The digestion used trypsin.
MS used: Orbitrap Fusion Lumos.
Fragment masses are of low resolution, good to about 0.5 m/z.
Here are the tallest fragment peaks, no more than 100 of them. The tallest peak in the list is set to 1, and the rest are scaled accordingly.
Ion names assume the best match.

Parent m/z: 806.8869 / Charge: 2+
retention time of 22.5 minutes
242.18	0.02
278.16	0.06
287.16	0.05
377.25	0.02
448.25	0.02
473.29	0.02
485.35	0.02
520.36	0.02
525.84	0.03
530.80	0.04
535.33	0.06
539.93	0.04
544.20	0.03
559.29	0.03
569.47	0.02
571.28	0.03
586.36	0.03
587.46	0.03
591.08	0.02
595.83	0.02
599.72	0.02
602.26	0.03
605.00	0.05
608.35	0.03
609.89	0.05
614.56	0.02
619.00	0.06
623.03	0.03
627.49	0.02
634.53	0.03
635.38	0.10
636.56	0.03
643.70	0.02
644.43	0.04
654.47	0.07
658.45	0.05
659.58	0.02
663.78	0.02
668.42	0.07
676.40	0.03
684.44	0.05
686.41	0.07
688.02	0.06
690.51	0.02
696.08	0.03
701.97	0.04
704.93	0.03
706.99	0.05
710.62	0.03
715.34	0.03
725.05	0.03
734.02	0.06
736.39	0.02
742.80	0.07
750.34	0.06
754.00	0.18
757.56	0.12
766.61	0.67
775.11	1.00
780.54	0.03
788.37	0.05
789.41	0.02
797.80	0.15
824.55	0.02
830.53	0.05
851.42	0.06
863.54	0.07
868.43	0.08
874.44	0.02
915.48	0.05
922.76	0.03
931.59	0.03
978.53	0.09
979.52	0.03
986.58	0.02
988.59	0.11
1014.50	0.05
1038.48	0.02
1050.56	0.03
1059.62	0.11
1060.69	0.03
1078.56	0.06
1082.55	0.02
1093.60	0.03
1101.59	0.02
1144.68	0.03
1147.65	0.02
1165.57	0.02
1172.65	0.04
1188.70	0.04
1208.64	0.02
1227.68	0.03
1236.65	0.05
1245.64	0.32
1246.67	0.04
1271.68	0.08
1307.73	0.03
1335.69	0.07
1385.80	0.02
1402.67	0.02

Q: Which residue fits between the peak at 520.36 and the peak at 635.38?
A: Here the gap is 115.02, a match for aspartate (D) with its residue mass of 115.03.

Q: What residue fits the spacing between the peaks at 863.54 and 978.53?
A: Gap 114.99: aspartate (D), residue mass 115.03.

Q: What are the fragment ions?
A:
- y2, 278.16
- y3, 377.25
- y4, 448.25
- b4, 520.36
- y5, 535.33
- y6, 634.53
- b5, 635.38
- b5 13C, 636.56
- b6, 750.34
- precursor-H2O++, 797.80
- b7, 851.42
- y8, 863.54
- y9, 978.53
- a9, 1050.56
- b9, 1078.56
- y10, 1093.60
- b10-H2O, 1147.65
- b10, 1165.57
- a11, 1208.64
- b11, 1236.65
- b12, 1335.69

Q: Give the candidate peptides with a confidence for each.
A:
1) SRM[Oxidation]EDDTKVSAVMK (secure, 99%)

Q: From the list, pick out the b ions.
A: b4, b5, b6, b7, b9, b10, b11 and b12.

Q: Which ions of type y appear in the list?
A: y2, y3, y4, y5, y6, y8, y9 and y10.

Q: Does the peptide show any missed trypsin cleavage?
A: 2; cleavage was missed after R2 and K8.